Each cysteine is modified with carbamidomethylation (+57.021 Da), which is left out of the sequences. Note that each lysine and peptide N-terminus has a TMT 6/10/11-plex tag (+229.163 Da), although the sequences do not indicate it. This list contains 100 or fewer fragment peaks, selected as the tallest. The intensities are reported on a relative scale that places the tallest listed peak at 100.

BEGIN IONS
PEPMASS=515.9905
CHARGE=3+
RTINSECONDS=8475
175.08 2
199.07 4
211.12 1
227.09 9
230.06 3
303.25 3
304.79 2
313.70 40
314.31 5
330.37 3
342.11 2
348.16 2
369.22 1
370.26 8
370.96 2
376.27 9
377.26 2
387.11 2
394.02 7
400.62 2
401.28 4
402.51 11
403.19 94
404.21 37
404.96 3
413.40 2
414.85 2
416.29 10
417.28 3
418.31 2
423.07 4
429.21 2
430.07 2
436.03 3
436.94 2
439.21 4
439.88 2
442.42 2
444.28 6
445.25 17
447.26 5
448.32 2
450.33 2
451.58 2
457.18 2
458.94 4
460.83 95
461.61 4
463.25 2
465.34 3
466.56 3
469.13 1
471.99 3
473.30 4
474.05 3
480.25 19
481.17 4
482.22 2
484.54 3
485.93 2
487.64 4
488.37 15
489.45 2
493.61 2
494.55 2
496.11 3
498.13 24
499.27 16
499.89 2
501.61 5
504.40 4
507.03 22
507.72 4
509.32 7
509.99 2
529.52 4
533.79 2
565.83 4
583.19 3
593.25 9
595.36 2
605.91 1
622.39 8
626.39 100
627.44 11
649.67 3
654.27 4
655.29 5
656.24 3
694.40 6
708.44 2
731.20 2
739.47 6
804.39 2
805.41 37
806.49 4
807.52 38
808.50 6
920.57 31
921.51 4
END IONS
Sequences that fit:
- TLSYLLPLLQR: very strong
PTMs: only the fixed ones | Elemental formula: C70[13C]4H125N16[15N]O18 | Calculated monoisotopic mass: 1544.9493 Da | Matched intensity: 42% | Backbone bonds with an ion: 6 of 10 | Protein: Probable ATP-dependent RNA helicase DDX28 (DDX28, Q9NUL7) | Residues: 179-189 | Species: Homo sapiens
Peak assignments: 313.70 y5++, 370.26 y6++, 416.29 y3, 417.28 y3 13C, 444.28 b2, 460.83 b6++, 622.39 b9++, 626.39 y5, 627.44 y5 13C, 694.40 b4, 739.47 y6, 807.52 b5, 808.50 b5 13C, 920.57 b6, 921.51 b6 13C

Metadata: The sample was obtained from Homo sapiens. Sample conditions: fraction: 17. Proteolytic enzyme: trypsin. Spectra were acquired by CID fragmentation; the instrument was Orbitrap Fusion Lumos. Fragment m/z values are accurate only to about 0.5.